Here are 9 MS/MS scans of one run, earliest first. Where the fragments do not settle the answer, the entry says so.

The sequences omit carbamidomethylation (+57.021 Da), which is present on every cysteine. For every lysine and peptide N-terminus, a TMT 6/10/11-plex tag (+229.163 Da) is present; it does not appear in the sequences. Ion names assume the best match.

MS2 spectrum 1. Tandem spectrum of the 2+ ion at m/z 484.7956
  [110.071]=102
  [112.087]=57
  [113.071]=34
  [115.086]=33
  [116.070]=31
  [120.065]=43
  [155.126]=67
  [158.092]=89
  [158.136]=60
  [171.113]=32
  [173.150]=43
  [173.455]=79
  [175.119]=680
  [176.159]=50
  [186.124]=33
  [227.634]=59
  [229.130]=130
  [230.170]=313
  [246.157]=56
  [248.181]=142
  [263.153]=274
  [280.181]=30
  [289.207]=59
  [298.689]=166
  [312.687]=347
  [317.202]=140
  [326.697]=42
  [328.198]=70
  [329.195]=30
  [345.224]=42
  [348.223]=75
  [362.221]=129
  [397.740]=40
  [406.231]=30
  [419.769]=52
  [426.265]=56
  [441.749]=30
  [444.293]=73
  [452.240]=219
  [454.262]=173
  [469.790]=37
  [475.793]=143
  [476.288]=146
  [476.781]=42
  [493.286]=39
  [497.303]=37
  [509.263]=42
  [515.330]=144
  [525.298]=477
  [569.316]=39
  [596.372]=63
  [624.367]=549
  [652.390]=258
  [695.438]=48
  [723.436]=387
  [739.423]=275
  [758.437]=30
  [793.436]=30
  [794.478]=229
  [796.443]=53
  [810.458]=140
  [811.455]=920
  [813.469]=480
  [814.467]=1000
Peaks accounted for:
110.071 imm. H
112.087 imm. R-NH3
158.092 y1-NH3
171.113 internal AV
175.119 y1
229.130 y2-NH3
230.170 cleaved tag
246.157 y2
289.207 a1
312.687 b4++
317.202 b1
326.697 y6++
328.198 y3-NH3
345.224 y3
362.221 b5++
397.740 b6++
426.265 a2
444.293 y4
454.262 b2
475.793 precursor-H2O++
497.303 a3
515.330 y5
525.298 b3
596.372 a4
624.367 b4
652.390 y6
695.438 a5
723.436 b5
794.478 b6
Suggested sequence: SHAVVAR
Match confidence: 99%
Mods: only the fixed ones | Intensity explained: 51%

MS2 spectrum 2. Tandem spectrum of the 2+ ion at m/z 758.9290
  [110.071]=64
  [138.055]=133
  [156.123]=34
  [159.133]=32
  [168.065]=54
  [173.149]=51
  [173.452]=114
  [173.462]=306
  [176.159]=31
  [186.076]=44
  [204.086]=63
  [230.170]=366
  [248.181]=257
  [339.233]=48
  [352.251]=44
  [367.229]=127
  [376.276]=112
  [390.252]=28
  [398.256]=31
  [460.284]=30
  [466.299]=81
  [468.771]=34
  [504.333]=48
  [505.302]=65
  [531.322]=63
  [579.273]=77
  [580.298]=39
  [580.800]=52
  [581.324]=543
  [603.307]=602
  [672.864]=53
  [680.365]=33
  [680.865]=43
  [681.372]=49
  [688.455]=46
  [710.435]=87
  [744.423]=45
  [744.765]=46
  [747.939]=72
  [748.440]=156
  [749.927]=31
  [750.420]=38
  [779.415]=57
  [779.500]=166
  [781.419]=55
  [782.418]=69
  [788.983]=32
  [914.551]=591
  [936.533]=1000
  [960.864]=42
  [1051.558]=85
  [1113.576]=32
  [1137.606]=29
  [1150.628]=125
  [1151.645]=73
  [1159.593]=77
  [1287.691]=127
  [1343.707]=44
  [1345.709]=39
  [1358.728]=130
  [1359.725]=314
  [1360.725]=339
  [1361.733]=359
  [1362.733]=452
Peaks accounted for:
110.071 imm. H
230.170 cleaved tag
339.233 a1
367.229 b1
376.276 y1
466.299 b2
468.771 y6++
504.333 y2
581.324 b3
688.455 y4
749.927 precursor-H2O++
750.420 precursor-NH3++
936.533 y6
1051.558 y7
1150.628 y8
Suggested sequence: HVDPEALQK and a sodium ion in place of a proton (+21.982 Da), position not fixed by the fragments
Match confidence: 90%

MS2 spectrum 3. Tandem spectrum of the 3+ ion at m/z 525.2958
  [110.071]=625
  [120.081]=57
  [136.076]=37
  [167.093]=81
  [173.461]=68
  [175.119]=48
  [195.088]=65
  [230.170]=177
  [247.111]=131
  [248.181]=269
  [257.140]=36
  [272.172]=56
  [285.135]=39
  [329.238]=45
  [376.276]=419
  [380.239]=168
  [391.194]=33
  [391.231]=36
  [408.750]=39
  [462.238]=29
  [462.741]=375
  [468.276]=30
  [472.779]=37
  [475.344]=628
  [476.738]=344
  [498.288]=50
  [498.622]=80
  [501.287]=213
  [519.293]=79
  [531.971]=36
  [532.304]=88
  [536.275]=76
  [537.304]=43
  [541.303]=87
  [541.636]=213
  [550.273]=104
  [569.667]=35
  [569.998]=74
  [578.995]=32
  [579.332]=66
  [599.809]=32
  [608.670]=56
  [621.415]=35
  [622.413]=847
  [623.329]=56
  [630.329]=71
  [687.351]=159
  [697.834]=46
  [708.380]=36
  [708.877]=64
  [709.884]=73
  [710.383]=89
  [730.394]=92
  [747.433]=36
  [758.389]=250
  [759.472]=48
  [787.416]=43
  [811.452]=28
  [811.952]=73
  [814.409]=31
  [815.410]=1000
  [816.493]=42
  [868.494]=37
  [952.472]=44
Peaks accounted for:
110.071 imm. H
120.081 imm. F
167.093 internal GH-CO
195.088 internal GH
230.170 cleaved tag
257.140 internal HF-CO
285.135 internal HF
329.238 b1
376.276 y1
380.239 y4++
408.750 y5++
472.779 y7++
475.344 y2
476.738 b8++
501.287 b3
519.293 precursor-H2O+++
537.304 y8++
550.273 b9++
599.809 b10++
622.413 y3
623.329 y10++
630.329 b4
687.351 b5
730.394 a6
758.389 b6
759.472 y4
787.416 a7
815.410 b7
816.493 y5
952.472 b8
Suggested sequence: VGDEGAGHFVK
Match confidence: 99%
Mods: only the fixed ones | Intensity explained: 70%

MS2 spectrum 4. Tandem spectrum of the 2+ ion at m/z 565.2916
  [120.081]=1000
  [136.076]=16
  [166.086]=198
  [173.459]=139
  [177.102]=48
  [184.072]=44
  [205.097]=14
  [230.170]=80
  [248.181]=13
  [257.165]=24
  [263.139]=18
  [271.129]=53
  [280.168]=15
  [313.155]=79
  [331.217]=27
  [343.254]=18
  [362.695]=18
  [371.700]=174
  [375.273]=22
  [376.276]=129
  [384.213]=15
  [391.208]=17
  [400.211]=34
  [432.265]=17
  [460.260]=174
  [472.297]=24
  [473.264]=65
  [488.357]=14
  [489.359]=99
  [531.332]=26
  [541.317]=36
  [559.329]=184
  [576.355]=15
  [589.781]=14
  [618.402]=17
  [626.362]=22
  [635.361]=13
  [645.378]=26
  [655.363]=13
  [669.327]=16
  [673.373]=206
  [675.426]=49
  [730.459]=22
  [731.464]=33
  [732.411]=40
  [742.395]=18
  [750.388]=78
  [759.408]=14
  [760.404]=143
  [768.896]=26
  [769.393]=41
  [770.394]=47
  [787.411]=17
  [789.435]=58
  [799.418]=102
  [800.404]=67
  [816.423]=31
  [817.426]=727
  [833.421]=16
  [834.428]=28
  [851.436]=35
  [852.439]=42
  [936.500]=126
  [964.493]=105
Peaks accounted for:
120.081 imm. F
166.086 y1
177.102 internal GF-CO
205.097 internal GF
230.170 cleaved tag
313.155 y2
331.217 b1
432.265 a2
460.260 b2
531.332 a3
541.317 b3-H2O
559.329 b3
645.378 a4
655.363 b4-H2O
673.373 b4
732.411 a5
742.395 b5-H2O
760.404 b5
789.435 a6
799.418 b6-H2O
800.404 b6-NH3
817.426 b6
936.500 a7
964.493 b7
Suggested sequence: TEVNSGFF
Match confidence: 99%
Mods: only the fixed ones | Intensity explained: 70%

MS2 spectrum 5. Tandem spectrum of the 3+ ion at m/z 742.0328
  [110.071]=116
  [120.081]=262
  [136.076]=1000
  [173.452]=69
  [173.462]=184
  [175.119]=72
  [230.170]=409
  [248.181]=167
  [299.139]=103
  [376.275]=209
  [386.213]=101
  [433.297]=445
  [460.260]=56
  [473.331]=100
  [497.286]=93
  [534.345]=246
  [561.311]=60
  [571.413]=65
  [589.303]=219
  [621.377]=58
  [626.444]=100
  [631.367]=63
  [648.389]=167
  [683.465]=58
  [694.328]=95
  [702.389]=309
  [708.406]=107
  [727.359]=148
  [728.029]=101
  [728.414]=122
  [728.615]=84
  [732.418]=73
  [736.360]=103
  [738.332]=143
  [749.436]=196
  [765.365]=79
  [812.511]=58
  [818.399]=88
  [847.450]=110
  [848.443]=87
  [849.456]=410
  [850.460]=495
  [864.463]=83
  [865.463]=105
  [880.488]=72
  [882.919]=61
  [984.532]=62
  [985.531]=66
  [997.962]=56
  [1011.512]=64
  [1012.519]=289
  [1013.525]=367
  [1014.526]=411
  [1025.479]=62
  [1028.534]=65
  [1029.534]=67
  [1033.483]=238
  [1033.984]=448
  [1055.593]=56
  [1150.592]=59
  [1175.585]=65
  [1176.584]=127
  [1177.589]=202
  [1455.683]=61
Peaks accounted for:
120.081 imm. F
136.076 imm. Y
230.170 cleaved tag
376.275 y1
433.297 y2
460.260 b2
534.345 y3
561.311 a3
589.303 b3
631.367 y4-NH3
648.389 y4
702.389 b4
736.360 precursor-NH3+++
749.436 y5
818.399 y11++
849.456 b5
882.919 y12++
1012.519 b6
1013.525 b6 isotope
1014.526 b6 2nd isotope
1175.585 b7
Suggested sequence: TEEIFYYYDTNTGK, carrying a sodium ion in place of a proton (+21.982 Da) at an undetermined site
Match confidence: 90%

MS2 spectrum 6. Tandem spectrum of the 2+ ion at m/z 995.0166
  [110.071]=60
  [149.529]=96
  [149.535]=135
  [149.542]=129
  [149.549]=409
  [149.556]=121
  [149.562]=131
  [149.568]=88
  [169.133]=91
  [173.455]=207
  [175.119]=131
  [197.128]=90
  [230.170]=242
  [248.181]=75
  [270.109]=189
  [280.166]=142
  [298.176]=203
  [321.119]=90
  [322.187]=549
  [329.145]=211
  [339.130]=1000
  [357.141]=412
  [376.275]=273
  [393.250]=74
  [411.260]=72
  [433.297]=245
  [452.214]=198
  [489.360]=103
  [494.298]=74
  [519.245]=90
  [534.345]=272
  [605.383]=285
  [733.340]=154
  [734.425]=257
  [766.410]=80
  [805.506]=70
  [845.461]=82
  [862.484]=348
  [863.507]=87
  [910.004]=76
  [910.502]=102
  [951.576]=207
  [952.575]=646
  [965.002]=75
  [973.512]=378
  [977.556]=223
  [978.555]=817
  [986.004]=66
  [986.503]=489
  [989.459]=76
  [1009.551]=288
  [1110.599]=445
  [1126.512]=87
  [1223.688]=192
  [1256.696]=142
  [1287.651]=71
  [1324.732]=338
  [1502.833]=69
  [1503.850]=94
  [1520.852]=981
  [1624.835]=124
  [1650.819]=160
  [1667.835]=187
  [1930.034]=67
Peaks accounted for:
110.071 imm. H
175.119 y1
230.170 cleaved tag
519.245 b2
733.340 b4
863.507 y7
986.004 precursor-H2O++
986.503 precursor-NH3++
989.459 b8
1126.512 b9
1256.696 y12
Suggested sequence: CEVN(+0.98)GAGAHPLFAFLR
Match confidence: 50%

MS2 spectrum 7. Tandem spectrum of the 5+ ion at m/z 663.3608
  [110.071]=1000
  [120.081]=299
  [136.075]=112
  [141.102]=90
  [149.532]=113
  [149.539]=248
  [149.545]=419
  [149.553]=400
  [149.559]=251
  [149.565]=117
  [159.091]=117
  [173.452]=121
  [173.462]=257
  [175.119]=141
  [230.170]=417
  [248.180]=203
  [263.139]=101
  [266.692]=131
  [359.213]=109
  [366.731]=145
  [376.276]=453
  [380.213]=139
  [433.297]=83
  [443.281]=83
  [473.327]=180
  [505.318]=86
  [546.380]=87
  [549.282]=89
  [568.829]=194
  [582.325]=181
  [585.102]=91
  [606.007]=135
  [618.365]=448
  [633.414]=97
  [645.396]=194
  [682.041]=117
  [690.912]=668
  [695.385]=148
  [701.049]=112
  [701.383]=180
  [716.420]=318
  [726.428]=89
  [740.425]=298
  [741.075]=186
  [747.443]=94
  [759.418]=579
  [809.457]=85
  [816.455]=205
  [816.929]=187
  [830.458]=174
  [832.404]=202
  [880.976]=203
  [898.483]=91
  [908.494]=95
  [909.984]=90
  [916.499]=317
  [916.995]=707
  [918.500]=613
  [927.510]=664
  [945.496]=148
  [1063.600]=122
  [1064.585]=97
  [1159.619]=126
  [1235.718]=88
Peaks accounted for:
110.071 imm. H
120.081 imm. F
159.091 imm. W
175.119 y1
230.170 cleaved tag
380.213 y6++
549.282 y4
568.829 b5++
582.325 b10+++
606.007 b11+++
618.365 b6++
740.425 b8++
759.418 y6
830.458 y7
908.494 b11++
927.510 y8
1235.718 b6
Suggested sequence: KWEFSVPFHQALNGFHPAPLCTIR as its M+2 isotope
Match confidence: 75%
Could also be: KWEFSVPFHQALN(+0.98)GFHPAPLCTIR as its M+1 isotope (15%)
Deamidation and a 13C precursor both add about 1 Da.

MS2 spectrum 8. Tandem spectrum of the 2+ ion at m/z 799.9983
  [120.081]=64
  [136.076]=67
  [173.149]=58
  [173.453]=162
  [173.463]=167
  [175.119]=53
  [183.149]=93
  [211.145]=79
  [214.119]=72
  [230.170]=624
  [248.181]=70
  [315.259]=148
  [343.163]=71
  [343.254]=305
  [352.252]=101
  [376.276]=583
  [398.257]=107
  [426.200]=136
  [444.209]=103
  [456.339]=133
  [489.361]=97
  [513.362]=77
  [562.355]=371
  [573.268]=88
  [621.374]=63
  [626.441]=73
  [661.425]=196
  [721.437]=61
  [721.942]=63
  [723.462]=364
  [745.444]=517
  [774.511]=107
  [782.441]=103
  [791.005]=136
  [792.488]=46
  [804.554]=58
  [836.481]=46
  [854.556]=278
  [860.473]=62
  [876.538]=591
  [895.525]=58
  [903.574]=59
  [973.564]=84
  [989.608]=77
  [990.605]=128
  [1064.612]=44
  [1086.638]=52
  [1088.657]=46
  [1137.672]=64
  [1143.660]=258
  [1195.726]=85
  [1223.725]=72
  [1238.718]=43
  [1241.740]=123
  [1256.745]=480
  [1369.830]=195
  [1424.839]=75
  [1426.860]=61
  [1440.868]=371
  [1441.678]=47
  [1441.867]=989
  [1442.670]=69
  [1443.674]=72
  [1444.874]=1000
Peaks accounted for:
136.076 imm. Y
230.170 cleaved tag
315.259 a1
343.254 b1
376.276 y1
456.339 b2
489.361 y2
513.362 b3
626.441 b4
723.462 y4
860.473 y5
876.538 b6
1086.638 y7
1143.660 y8
1195.726 a9
1223.725 b9
1256.745 y9
Suggested sequence: ILGLLDAYLK + a sodium ion in place of a proton (+21.982 Da) (site open)
Match confidence: 90%

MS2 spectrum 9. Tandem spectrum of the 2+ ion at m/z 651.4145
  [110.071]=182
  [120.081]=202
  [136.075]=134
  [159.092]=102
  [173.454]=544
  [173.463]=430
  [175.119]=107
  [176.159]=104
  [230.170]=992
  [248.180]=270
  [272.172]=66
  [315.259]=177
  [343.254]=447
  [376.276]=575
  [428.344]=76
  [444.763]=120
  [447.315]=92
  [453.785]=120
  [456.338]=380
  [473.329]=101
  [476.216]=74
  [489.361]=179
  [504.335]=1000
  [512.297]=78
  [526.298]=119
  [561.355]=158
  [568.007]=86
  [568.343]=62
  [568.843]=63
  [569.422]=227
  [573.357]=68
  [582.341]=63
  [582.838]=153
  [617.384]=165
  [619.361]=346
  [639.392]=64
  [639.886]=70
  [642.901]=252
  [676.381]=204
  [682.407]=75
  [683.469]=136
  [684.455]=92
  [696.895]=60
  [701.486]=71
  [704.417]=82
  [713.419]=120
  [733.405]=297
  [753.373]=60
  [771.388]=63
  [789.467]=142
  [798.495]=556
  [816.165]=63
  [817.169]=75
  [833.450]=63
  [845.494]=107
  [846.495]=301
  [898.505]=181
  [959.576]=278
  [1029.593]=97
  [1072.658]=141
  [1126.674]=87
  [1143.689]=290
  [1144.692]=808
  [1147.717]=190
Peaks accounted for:
230.170 cleaved tag
315.259 a1
343.254 b1
376.276 y1
428.344 a2
447.315 y2
456.338 b2
504.335 y3
569.422 b3
619.361 y4
642.901 precursor-NH3++
683.469 b4
733.405 y5
798.495 b5
846.495 y6
959.576 y7
Suggested sequence: LLLNN(+0.98)GAK
Match confidence: 99%
Mods: deamidation on N5 | Intensity explained: 47%

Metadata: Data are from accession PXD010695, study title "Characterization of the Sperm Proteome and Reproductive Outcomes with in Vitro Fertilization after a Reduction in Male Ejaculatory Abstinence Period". The analysed material came from Homo sapiens. The sample: material: sperm from semen; clinical group: normal. The proteins were cleaved with trypsin. Spectra were acquired by HCD fragmentation; the instrument was Orbitrap Fusion.